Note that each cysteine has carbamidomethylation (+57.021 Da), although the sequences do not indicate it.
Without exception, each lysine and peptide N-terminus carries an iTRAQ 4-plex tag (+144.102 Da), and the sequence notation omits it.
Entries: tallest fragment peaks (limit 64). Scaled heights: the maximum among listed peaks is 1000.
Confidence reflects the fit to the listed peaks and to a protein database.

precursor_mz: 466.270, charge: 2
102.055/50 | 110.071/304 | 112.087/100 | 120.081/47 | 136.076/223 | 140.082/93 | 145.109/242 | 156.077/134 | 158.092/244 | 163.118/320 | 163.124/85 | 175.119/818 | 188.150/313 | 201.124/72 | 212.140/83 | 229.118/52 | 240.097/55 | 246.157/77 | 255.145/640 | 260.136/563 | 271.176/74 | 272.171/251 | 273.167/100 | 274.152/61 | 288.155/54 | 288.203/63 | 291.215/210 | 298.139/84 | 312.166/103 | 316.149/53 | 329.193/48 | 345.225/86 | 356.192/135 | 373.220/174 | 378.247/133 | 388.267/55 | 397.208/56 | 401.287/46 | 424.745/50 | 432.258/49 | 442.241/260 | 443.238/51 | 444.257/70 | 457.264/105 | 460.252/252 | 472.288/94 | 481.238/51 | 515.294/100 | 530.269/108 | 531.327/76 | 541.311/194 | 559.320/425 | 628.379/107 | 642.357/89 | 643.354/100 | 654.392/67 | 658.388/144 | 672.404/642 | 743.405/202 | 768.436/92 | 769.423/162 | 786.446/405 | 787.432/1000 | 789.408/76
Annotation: 175.12 y1 +R, 272.17 y2 +P, 472.29 y4 +VT, 672.40 y6 +LS, 260.14 b1 +D, 373.22 b2 +L, 460.25 b3 +S, 559.32 b4 +V, 158.09 y1-NH3, 255.15 y2-NH3, 356.19 y3-NH3, 654.39 y6-H2O, 442.24 b3-H2O, 541.31 b4-H2O, 642.36 b5-H2O, 345.23 a2, 432.26 a3, 531.33 a4, 457.26 parent-H2O++, 201.12 LS internal, 288.16 SVT internal, 112.09 imm. R-NH3, 145.11 whole tag
Putative peptide: DLSVTPR
Conf.: 99%
Modifications: only the fixed ones
Calculated monoisotopic mass: 930.5256 Da
Intensity explained: 50%
Cleavages seen: 6 of 6
Order taken from the database: none

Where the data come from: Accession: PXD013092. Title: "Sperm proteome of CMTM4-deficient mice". Species: Mus musculus. Experimental condition: material: sperm; itraq mix: Cmtm4 knockout and wild type. The digesting enzyme was trypsin. Instrument for these spectra: Q Exactive.